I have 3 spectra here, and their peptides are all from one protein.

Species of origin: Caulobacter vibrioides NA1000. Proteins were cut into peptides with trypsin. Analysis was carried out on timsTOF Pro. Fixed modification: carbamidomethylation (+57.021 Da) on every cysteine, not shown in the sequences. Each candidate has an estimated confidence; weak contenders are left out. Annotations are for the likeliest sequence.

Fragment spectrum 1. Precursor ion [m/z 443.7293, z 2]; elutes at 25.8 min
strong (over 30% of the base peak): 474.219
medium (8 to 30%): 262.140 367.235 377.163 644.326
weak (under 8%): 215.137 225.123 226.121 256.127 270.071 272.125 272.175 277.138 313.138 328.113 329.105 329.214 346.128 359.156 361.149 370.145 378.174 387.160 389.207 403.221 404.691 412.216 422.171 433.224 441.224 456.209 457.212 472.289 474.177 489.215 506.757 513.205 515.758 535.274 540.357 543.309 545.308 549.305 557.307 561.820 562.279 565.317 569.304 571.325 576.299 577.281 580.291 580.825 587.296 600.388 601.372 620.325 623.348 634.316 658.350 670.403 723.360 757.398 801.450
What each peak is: 262.140 is y2 +DK, 377.163 is y3 +D, 474.219 is y4 +P, 587.296 is y5 +I, 644.326 is y6 +G, 757.398 is y7 +L, 359.156 is y3-H2O, 456.209 is y4-H2O, 569.304 is y5-H2O, 225.123 is b2-H2O, 215.137 is a2, 328.113 is int(PDD)
Plausible peptides:
* ELGIPDDK	0.99

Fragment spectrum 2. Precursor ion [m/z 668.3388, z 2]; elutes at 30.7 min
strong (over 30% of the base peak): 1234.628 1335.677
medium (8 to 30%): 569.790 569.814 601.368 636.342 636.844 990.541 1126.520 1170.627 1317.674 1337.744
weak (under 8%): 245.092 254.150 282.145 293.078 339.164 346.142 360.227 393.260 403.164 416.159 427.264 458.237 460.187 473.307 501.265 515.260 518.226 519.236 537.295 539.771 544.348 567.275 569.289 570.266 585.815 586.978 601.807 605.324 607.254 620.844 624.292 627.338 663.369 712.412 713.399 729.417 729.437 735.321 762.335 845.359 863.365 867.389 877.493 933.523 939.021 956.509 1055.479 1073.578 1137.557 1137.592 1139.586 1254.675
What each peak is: 360.227 is y4, 473.307 is y5 +L, 544.348 is y6 +A, 601.368 is y7 +G, 729.417 is y8 +Q, 933.523 is y10 +GF, 990.541 is y11 +G, 1137.557 is y12 +M[Oxidation], 569.289 is y12^2, 1234.628 is y13 +P, 346.142 is b3 +TPM[Oxidation], 403.164 is b4 +G, 460.187 is b5 +G, 607.254 is b6 +F, 735.321 is b7 +Q, 863.365 is b9 +GA, 712.412 is y8-NH3, 1073.578 is y12-CH4SO, 537.295 is y12-CH4SO^2, 1170.627 is y13-CH4SO, 282.145 is b3-CH4SO, 339.164 is b4-CH4SO, 845.359 is b9-H2O, 636.342 is prec-CH4SO^2, 1335.677 is prec, 569.790 is y12^2 iso1
Plausible peptides:
* TPM[Oxidation]GGFQGALGGVK	0.99

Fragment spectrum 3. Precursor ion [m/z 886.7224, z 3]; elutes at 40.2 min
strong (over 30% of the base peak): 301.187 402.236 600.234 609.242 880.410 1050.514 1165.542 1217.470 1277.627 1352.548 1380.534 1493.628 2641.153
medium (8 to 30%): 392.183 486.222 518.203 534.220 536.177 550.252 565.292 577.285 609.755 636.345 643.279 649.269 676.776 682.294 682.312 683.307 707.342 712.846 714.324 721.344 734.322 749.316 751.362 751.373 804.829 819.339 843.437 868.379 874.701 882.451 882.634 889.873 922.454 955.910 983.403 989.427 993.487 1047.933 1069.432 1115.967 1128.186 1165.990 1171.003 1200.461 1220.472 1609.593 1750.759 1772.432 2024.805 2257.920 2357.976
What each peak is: 301.187 is y3 +PGK, 402.236 is y4 +T, 565.292 is y5 +Y, 636.345 is y6 +A, 751.362 is y7 +D, 880.410 is y8 +E, 993.487 is y9 +L, 1050.514 is y10 +G, 1165.542 is y11 +D, 721.344 is y13^2 +YL, 682.294 is b6, 868.379 is b7 +W, 983.403 is b8 +D, 1217.470 is b10 +SM[Oxidation], 609.242 is b10^2, 1380.534 is b11 +Y, 1493.628 is b12 +L, 804.829 is b13^2 +D, 889.873 is b15^2 +GL, 2357.976 is b20, 712.846 is y13-NH3^2, 1200.461 is b10-NH3, 600.234 is b10-H2O^2, 1352.548 is a11, 392.183 is int(YLD), 536.177 is int(WDSM[Oxidation])
Plausible peptides:
* IGHDQMWDSM[Oxidation]YLDGLEDAYTPGK	0.99

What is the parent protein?
Acetyl-CoA acetyltransferase (CCNA_00938, A0A0H3C4Z7).

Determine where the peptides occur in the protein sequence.
TPMGGFQGALGGVK (15-28), IGHDQMWDSMYLDGLEDAYTPGK (137-159), ELGIPDDK (332-339).

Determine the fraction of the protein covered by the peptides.
Covered: 45 of 395 residues = 11%.